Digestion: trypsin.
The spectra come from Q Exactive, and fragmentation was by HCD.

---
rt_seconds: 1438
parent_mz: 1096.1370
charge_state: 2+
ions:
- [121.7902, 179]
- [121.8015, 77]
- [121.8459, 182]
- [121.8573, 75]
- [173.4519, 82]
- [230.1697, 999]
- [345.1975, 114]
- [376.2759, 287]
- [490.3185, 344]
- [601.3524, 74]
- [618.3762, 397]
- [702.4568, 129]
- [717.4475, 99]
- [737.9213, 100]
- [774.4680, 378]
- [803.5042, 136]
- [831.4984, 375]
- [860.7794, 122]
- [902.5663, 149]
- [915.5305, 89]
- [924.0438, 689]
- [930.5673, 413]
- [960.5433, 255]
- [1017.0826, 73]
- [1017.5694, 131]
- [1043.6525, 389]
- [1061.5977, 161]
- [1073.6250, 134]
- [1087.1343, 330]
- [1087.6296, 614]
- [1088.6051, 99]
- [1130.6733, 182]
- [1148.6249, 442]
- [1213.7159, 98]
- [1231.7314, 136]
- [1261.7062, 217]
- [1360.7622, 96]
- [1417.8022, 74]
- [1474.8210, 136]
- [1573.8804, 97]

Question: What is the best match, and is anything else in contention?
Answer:
* (tmt)-DK(tmt)EVISTWGVQNK(tmt) | 0.99

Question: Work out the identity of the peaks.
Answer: [(230.1697, "tag ion"), (345.1975, "b1"), (376.2759, "y1"), (490.3185, "y2"), (601.3524, "y3-NH3"), (618.3762, "y3"), (702.4568, "b2"), (717.4475, "y4"), (737.9213, "b9²⁺"), (774.4680, "y5"), (803.5042, "a3"), (831.4984, "b3"), (902.5663, "a4"), (915.5305, "y12-NH3²⁺"), (924.0438, "y12²⁺"), (930.5673, "b4"), (960.5433, "y6"), (1043.6525, "b5"), (1061.5977, "y7"), (1087.1343, "p-H2O²⁺"), (1087.6296, "p-NH3²⁺"), (1130.6733, "b6"), (1148.6249, "y8"), (1213.7159, "b7-H2O"), (1231.7314, "b7"), (1261.7062, "y9"), (1360.7622, "y10"), (1417.8022, "b8"), (1474.8210, "b9"), (1573.8804, "b10")]

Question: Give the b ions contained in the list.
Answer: b1, b2, b3, b4, b5, b6, b7, b8, b9 and b10.

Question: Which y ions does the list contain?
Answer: y1, y2, y3, y4, y5, y6, y7, y8, y9, y10 and y12.

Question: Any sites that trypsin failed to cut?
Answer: Uncut after K2; total 1.